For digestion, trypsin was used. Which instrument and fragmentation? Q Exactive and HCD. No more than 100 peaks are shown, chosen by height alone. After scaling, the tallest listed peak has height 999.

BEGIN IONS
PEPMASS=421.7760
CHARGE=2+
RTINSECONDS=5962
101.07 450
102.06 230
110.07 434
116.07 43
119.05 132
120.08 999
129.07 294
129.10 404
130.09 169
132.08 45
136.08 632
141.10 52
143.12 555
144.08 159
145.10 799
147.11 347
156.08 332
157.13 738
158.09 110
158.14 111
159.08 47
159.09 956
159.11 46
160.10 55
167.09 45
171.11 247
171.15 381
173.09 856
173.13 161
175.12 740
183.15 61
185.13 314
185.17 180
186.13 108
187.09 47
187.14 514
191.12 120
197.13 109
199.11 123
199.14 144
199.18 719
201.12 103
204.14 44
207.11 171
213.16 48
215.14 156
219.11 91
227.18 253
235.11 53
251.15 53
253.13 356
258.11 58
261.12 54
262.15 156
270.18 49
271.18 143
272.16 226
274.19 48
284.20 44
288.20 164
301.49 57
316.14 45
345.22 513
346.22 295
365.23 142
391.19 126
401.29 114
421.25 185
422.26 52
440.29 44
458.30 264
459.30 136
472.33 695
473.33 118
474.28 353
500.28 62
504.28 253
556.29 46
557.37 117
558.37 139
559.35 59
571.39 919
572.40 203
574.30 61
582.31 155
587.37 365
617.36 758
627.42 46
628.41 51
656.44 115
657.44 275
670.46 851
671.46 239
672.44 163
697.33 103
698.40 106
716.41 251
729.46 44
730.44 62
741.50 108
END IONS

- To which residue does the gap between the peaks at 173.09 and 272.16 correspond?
  The gap amounts to 99.07; the matching residue is valine (V) at residue mass 99.07.

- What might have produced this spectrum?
  TAVVALIR
Conf.: confident

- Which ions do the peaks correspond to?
  145.10 -> a2, 158.09 -> y1-17, 173.09 -> b2, 175.12 -> y1, 270.18 -> internal AVV, 271.18 -> y2-17, 272.16 -> b3, 284.20 -> internal VAL, 288.20 -> y2, 401.29 -> y3, 472.33 -> y4, 473.33 -> y4+i, 571.39 -> y5, 572.40 -> y5+i, 670.46 -> y6, 671.46 -> y6+i, 741.50 -> y7

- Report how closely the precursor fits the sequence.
  Error in ppm: -1.3 (calculated m/z 421.7765).

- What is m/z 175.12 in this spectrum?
  m/z 175.12 = y1; the last residue (R), charge 1+.

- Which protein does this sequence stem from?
  Protein phosphatase 1G (PPM1G, O15355, Homo sapiens), residues 330 to 337; number of other genes with the same peptide: 6.